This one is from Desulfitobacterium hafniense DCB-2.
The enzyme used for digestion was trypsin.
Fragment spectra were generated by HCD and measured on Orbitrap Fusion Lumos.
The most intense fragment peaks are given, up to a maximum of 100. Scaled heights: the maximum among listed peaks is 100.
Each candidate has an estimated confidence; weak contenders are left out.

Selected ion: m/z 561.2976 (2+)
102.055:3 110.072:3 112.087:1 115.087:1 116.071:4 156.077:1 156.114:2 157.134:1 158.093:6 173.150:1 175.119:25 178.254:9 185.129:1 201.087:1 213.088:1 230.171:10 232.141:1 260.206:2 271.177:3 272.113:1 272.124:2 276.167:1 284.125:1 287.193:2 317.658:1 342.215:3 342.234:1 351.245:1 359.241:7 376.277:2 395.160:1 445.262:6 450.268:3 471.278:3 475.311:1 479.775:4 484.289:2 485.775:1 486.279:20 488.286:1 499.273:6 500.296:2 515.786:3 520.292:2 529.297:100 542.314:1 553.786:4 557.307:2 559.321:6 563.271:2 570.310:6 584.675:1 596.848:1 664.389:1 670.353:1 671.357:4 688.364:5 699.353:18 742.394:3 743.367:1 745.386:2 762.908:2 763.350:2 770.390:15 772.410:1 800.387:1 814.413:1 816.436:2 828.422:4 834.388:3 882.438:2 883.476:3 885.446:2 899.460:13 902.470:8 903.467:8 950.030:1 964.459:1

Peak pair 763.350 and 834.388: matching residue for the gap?
Measured gap 71.038 versus residue mass 71.037: a match to alanine (A).

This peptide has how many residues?
Length: 8 residues.

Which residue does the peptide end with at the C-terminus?
R, arginine.

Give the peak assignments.
102.055 [imm. E], 112.087 [imm. R-NH3], 158.093 [y1-NH3], 175.119 [y1], 230.171 [tag ion], 271.177 [y2-NH3], 287.193 [b1], 342.215 [y3-NH3], 359.241 [y3], 488.286 [y4], 499.273 [b3-CH4SO], 529.297 [parent-CH4SO++], 559.321 [y5], 563.271 [b3], 570.310 [b4-CH4SO], 670.353 [y6-H2O], 688.364 [y6], 699.353 [b5-CH4SO], 763.350 [b5], 770.390 [b6-CH4SO], 834.388 [b6], 883.476 [b7-CH4SO]

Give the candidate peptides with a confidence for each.
1) [TMT6plex]-GM[Oxidation]EAEALR 99%

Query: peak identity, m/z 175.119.
m/z 175.119: y1, the last residue (R), charge 1+.

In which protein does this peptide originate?
3-isopropylmalate dehydrogenase (leuB, Q24XT2), residues 306 to 313.